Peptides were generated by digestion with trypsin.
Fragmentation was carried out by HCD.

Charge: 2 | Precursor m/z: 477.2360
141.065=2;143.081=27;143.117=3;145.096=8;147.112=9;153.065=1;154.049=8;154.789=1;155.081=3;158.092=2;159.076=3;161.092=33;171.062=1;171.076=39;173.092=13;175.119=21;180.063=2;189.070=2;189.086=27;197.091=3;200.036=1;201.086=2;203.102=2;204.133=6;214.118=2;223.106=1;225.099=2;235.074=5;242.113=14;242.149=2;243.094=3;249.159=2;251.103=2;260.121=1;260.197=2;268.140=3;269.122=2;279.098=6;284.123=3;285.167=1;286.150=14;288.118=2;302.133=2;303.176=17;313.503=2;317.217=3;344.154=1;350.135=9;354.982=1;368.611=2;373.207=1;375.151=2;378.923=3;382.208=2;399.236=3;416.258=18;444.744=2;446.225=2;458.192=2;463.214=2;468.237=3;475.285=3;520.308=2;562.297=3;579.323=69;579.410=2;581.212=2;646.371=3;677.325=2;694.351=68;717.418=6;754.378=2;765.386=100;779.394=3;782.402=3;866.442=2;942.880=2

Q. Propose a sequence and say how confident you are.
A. STADYIQR, probability 99%

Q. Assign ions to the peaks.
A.
- 145.10: int. TA-CO
- 155.08: int. TA-H2O
- 158.09: y1-NH3
- 161.09: a2
- 171.08: b2-H2O
- 173.09: int. TA
- 175.12: y1
- 189.09: b2
- 242.11: b3-H2O
- 242.15: int. IQ
- 251.10: int. DY-CO
- 260.12: b3
- 279.10: int. DY
- 285.17: y2-H2O
- 286.15: y2-NH3
- 288.12: int. TAD
- 303.18: y2
- 350.14: int. ADY
- 375.15: b4
- 399.24: y3-NH3
- 416.26: y3
- 463.21: int. ADYI
- 468.24: p-H2O 2+
- 562.30: y4-NH3
- 579.32: y4
- 677.33: y5-NH3
- 694.35: y5
- 765.39: y6
- 866.44: y7

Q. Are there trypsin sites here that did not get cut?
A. No missed sites.